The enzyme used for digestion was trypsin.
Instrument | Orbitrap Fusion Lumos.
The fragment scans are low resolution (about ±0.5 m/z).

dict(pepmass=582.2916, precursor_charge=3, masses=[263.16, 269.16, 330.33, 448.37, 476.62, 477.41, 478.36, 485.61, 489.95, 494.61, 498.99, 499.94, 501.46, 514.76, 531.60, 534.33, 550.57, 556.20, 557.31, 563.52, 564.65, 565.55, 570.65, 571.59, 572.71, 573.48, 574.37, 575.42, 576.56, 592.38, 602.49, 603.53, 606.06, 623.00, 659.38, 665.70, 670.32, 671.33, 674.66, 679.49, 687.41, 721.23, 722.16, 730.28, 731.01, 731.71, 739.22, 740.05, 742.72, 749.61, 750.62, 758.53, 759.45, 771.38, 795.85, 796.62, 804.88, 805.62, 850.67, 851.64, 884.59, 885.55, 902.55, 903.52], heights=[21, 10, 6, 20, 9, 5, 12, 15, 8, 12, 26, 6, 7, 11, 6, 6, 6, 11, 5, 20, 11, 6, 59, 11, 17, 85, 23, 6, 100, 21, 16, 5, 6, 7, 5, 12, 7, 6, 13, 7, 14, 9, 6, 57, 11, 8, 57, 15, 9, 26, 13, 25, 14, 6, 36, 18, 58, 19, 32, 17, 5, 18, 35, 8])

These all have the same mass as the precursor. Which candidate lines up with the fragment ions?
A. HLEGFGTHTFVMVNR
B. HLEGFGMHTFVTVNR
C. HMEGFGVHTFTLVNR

Choose C, HMEGFGVHTFTLVNR. Number of matched b and y ions: 4 for A, 2 for B and 17 for C.

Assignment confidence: very high
Ion assignments: 501.46 [y4], 602.49 [y5], 749.61 [y6], 850.67 [y7], 494.61 [y8 2+], 674.66 [y12 2+], 739.22 [y13 2+], 804.88 [y14 2+], 659.38 [b6], 758.53 [b7], 448.37 [b8 2+], 498.99 [b9 2+], 623.00 [b11 2+], 679.49 [b12 2+], 485.61 [y8-H2O 2+], 665.70 [y12-H2O 2+], 489.95 [b9-H2O 2+], 563.52 [b10-H2O 2+ or y10-H2O 2+], 572.71 [y10 2+ or b10 2+], 576.56 [parent-H2O 3+], 603.53 [y5 M+1], 750.62 [y6 M+1], 759.45 [b7 M+1], 851.64 [y7 M+1]